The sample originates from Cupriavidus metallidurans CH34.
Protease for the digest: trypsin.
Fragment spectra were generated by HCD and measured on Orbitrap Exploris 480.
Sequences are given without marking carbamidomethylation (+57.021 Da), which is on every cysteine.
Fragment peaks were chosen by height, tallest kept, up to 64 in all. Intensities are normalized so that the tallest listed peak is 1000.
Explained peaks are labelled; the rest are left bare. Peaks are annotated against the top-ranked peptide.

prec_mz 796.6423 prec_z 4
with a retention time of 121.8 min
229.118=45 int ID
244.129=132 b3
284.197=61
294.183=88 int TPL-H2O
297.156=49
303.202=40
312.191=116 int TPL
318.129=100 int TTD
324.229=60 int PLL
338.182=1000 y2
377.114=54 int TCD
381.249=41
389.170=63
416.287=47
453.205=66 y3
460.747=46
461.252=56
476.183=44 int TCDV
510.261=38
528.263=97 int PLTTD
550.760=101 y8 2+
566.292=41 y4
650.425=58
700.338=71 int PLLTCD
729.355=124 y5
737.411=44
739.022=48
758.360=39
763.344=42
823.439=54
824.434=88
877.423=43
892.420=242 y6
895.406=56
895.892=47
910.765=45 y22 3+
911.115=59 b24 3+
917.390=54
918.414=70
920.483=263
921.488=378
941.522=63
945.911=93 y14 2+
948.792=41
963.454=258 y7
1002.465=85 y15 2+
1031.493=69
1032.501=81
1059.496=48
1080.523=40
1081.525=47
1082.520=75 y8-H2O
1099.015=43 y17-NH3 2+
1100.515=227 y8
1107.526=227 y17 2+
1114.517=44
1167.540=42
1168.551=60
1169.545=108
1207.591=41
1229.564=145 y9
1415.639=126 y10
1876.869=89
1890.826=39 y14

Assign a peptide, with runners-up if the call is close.
#1 AATPLTTDAKPLLTCDVWEHAYYIDYR (confidence 99%)